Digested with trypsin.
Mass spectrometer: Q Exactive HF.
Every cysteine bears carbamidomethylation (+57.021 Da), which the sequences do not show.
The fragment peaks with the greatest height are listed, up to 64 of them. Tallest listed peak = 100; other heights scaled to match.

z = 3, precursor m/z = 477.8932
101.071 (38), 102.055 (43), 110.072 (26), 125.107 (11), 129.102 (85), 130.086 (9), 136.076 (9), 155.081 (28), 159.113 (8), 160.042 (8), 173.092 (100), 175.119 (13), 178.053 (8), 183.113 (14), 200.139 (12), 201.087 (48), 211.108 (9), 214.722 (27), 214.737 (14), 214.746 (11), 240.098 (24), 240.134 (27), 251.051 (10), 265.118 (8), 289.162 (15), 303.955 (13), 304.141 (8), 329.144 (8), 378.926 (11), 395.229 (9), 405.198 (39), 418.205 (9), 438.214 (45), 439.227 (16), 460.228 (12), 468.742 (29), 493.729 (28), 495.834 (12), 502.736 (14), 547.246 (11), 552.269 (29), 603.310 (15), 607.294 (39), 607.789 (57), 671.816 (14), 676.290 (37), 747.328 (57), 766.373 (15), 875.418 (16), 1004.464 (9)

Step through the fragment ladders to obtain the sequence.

Neutral precursor mass: 1430.658 Da, from m/z 477.8932 at charge 3+.

The y-ion series, read from the C-terminus, with a start of 19.018 (water plus a proton):
y1 175.119: +156.101 = R
y2 289.162: +114.043 = N
y3 418.205: +129.043 = E
y4 547.246: +129.041 = E
y5 676.290: +129.044 = E
y6 747.328: +71.038 = A
y7 875.418: +128.090 = K
y8 1004.464: +129.046 = E
What remains between the final y ion and the whole peptide (MH+)? 427.20 = unidentified residues

b fragments, read from the N-terminus, starting with one proton (1.007):
b2 201.087: +200.080 = a gap that fits A + E (order open)
b3 329.144: +128.057 = Q

Across the two ladders, b 329.144 to the complement of y 1004.464: 99.06 = V

So far the sequence reads <200.080>QVEKAEEENR, with masses in place of the unread parts.

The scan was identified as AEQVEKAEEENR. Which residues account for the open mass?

Gap 200.080 -> AE (200.080)
The peptide's calculated mass is 1430.664 Da.

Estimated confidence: 99%
Explained peaks: 101.07 = Imm-Q, 102.06 = Imm-E, 173.09 = a2, 175.12 = y1, 200.14 = int(KA), 201.09 = b2, 265.12 = y4-H2O++, 289.16 = y2, 329.14 = b3, 418.21 = y3, 438.21 = y7++, 493.73 = y8-H2O++, 502.74 = y8++, 547.25 = y4, 552.27 = y9++, 607.29 = y10-H2O++, 607.79 = y10-NH3++, 671.82 = y11-H2O++, 676.29 = y5, 747.33 = y6, 875.42 = y7, 1004.46 = y8